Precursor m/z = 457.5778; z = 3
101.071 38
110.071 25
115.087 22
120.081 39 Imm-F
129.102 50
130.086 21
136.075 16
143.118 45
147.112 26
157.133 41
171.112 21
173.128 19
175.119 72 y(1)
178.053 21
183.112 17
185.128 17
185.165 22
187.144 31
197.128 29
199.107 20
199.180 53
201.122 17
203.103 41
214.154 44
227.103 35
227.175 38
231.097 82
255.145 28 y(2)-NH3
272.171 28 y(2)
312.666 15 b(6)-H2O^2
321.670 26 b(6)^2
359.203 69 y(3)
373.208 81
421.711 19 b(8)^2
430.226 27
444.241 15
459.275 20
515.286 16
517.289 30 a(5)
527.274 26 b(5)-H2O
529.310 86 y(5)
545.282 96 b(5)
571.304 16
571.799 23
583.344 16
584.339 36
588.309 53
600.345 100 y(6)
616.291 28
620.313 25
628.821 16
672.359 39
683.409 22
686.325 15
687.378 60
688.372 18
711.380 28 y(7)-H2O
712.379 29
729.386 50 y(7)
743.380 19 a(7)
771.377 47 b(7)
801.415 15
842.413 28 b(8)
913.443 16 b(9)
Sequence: FRGPSPEAAVSPR
Estimated confidence: confident, 99%
Competing matches: none found
Mods: none; Formula: C60H95N19O18; Theoretical neutral mass: 1369.7102 Da; Error: +1.0 ppm; Share of listed intensity explained: 38%; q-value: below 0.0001; Neutral mass: 1369.712 Da; Residues the ladder does not order: F1-S5

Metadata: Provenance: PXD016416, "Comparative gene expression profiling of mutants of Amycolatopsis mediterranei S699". Sample species: Amycolatopsis mediterranei S699. Sample details: material: cells. The peptides come from proteins digested with trypsin. Run on Q Exactive.